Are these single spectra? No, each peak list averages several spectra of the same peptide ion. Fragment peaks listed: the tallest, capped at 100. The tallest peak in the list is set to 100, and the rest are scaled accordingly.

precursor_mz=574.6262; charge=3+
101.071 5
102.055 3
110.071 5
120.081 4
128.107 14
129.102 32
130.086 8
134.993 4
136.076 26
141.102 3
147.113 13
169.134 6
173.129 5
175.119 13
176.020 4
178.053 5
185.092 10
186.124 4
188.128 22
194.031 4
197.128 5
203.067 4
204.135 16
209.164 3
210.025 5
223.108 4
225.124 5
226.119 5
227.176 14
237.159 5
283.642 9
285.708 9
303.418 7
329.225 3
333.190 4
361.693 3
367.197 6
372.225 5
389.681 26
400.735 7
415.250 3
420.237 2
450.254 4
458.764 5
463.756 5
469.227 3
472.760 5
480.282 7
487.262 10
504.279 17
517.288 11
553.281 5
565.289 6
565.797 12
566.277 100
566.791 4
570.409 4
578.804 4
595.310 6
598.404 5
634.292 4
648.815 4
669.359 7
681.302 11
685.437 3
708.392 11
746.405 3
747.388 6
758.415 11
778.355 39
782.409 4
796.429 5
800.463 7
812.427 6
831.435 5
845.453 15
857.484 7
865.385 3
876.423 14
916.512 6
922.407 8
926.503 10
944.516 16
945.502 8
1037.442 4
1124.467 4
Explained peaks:
| m/z | ion |
|---|---|
| 136.076 | imm. Y |
| 175.119 | y(1) |
| 185.092 | int. SP |
| 203.067 | int. SD |
| 283.642 | y(4)++ |
| 389.681 | y(6)++ |
| 400.735 | b(7)++ |
| 420.237 | b(8)-H2O++ |
| 463.756 | b(9)-H2O++ |
| 469.227 | y(3) |
| 472.760 | b(9)++ |
| 566.277 | y(4) |
| 570.409 | a(5) |
| 578.804 | b(11)++ |
| 598.404 | b(5) |
| 681.302 | y(5) |
| 685.437 | b(6) |
| 778.355 | y(6) |
| 800.463 | b(7) |
| 857.484 | b(8) |
| 865.385 | y(7) |
| 916.512 | a(9) |
| 922.407 | y(8) |
| 926.503 | b(9)-H2O |
| 944.516 | b(9) |
| 1037.442 | y(9) |
| 1124.467 | y(10) |
Best match: RKLSISDGSPDPYMR
ID confidence: 0.99
Modified residues: none | Chemical formula: C73H120N22O24S | Theoretical neutral mass: 1720.8567 Da | Bonds covered: 9 of 14

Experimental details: Sample organism: Escherichia coli. Fragmented using HCD.